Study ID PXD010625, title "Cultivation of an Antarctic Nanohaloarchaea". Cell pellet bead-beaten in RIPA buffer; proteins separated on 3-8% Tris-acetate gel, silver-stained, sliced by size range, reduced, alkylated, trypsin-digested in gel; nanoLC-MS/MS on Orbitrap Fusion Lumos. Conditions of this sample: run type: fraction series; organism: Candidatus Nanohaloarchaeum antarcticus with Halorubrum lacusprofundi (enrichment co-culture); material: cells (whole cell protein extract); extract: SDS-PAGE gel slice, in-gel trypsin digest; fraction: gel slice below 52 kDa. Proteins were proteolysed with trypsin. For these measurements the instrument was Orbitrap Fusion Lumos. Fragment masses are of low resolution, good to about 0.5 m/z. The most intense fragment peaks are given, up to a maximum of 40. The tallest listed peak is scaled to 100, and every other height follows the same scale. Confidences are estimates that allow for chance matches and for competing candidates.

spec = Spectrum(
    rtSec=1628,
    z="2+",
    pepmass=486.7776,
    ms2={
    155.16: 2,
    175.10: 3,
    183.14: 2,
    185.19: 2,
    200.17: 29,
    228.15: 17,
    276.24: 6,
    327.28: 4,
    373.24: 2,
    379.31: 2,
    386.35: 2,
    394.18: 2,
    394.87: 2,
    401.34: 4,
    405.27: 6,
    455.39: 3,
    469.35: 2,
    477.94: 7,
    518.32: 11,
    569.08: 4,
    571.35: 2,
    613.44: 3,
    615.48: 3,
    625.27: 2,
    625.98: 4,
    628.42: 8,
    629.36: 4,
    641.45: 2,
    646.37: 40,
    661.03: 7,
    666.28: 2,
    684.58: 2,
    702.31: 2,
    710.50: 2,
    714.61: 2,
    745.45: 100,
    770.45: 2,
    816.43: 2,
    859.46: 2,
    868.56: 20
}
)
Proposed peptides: {"NIVQIETR": "98%"}
PTMs: none; Elemental formula: C41H73N13O14; Explained intensity: 73%; Bonds covered: 6 of 7; Precursor neutral mass: 971.541 Da
Ion assignments:
- y1 +R, 175.10
- y2 +T, 276.24
- y3 +E, 405.27
- y4 +I, 518.32
- y5 +Q, 646.37
- y6 +V, 745.45
- b2 +NI, 228.15
- b3 +V, 327.28
- b4 +Q, 455.39
- y5-18, 628.42
- a2, 200.17
- prec-18^2, 477.94